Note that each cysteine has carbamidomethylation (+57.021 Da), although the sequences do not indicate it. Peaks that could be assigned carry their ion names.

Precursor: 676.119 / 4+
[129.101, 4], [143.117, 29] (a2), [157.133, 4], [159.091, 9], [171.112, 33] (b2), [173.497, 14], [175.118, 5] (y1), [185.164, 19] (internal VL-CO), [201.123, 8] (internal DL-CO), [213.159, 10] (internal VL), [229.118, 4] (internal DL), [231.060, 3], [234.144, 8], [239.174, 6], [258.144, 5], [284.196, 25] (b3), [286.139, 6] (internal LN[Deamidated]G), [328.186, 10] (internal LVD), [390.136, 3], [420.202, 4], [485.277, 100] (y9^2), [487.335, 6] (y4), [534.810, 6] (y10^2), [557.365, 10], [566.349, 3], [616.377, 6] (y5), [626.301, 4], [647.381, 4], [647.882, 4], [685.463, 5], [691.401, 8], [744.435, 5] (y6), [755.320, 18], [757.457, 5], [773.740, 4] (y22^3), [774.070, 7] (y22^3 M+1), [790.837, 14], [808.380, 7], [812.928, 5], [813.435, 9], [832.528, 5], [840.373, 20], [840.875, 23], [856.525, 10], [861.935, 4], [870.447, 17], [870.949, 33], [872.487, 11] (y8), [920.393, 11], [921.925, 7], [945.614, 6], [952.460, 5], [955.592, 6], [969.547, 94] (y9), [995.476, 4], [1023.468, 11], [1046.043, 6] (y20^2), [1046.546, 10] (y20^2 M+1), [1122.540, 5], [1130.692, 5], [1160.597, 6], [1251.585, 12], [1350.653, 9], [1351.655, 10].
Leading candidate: AVLVDLN[Deamidated]GTLHIEDAAVPGAQEALKR (80%)

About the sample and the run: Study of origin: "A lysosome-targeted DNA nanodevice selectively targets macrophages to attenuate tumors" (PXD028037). Derived from Mus musculus. The protease here was trypsin. The measurements used Orbitrap Fusion Lumos as the mass spectrometer and HCD for fragmentation.